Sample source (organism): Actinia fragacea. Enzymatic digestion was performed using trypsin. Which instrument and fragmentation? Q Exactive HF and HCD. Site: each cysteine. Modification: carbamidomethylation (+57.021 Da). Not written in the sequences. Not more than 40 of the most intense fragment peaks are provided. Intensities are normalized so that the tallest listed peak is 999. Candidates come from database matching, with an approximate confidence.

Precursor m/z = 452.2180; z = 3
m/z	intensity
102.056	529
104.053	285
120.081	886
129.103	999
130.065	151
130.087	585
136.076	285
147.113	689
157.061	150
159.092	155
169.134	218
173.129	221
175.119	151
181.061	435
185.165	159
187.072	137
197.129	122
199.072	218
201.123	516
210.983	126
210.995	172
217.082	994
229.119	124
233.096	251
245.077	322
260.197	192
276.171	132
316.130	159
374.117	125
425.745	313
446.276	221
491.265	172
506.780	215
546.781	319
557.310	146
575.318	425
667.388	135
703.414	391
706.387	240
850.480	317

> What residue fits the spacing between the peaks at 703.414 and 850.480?
The match is phenylalanine (F): gap 147.066, residue mass 147.068.

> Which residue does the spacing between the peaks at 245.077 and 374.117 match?
With a residue mass of 129.043, glutamate (E) matches the gap of 129.040.

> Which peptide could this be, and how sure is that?
DEEMFKEWLK
Reliability: 0.99

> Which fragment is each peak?
147.113 y1 | 260.197 y2 | 446.276 y3 | 575.318 y4 | 703.414 y5 | 850.480 y6 | 425.745 y6 2+ | 491.265 y7 2+ | 245.077 b2 | 374.117 b3 | 129.103 y1-H2O | 130.087 y1-NH3 | 557.310 y4-H2O | 546.781 y8-H2O 2+ | 217.082 a2 | 276.171 int(FK) | 316.130 int(EW) | 102.056 imm. E | 104.053 imm. M | 120.081 imm. F | 159.092 imm. W

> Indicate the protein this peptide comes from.
Barrier-to-autointegration factor-like protein (LOC116294882, A0A6P8HSL3, Actinia tenebrosa), residues 56 to 65.

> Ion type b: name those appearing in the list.
b2 and b3.

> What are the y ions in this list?
y1, y2, y3, y4, y5, y6 and y7.

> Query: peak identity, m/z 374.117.
The ion b3 accounts for m/z 374.117: the first 3 residues (DEE), charge 1+.